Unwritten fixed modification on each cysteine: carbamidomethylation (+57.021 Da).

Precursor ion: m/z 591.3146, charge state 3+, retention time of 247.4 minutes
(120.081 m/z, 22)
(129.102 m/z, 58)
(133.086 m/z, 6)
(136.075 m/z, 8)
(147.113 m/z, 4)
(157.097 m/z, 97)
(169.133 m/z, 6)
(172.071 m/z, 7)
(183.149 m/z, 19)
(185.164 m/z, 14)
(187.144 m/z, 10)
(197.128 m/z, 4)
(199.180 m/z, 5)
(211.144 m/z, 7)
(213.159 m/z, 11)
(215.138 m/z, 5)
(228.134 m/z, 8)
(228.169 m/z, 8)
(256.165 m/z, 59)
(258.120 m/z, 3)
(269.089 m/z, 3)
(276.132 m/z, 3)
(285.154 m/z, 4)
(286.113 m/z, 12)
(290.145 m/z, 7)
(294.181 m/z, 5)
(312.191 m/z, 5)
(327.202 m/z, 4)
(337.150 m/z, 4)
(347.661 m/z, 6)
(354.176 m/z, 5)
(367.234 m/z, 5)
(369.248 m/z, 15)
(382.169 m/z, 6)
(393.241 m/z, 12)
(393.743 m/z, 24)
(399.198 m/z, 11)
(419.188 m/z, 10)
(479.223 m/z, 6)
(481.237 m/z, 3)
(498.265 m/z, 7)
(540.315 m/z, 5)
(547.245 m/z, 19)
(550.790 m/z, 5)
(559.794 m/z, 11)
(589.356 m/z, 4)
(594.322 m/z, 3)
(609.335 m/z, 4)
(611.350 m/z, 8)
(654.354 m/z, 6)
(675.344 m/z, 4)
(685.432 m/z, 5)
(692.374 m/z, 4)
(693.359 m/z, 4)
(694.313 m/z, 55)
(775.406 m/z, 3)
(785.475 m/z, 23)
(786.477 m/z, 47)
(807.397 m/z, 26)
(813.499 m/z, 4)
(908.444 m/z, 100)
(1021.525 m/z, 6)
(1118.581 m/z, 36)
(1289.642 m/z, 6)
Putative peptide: [Carbamyl]-LVINGNPITIFQERD
Certainty: 0.99
PTMs: carbamylation on the N-terminus
Molecular formula: C78H126N22O25
Calculated mass: 1770.9264 Da
Share of listed intensity explained: 76%
Protein match: Glyceraldehyde-3-phosphate dehydrogenase (GAPDH, P04406)
Location: 67-81
Taxon: Homo sapiens
Precursor neutral mass: 1770.922 Da
Peak annotations:
| m/z | ion |
|---|---|
| 908.44 | y7 |
| 157.10 | b1 |
| 256.17 | b2 |
| 129.10 | a1 |
| 694.31 | y5 |
| 1118.58 | y9 |
| 807.40 | y6 |
| 120.08 | F immonium |
| 183.15 | internal PI-CO |
| 547.25 | y4 |
| 369.25 | b3 |
| 185.16 | internal VI-CO |
| 286.11 | internal NGN |
| 213.16 | internal VI |
| 399.20 | internal INGN |
| 559.79 | y9 2+ |
| 419.19 | y3 |
| 187.14 | internal IT-CO |
| 228.17 | a2 |
| 228.13 | internal IN |
| 172.07 | internal NG |
| 290.15 | y2 |
| 211.14 | internal PI |
| 654.35 | b6 |
| 1021.53 | y8 |
| 1289.64 | y11 |
| 347.66 | y5 2+ |
| 312.19 | internal PIT |
| 294.18 | internal PIT-H2O |
| 215.14 | internal IT |
| 540.32 | b5 |
| 550.79 | y9-H2O 2+ |
| 285.15 | internal ING |
| 327.20 | internal VIN |
| 197.13 | internal IT-H2O |
| 276.13 | internal FQ |

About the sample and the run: Organism(s): Homo sapiens. MS2 fragmentation method: HCD.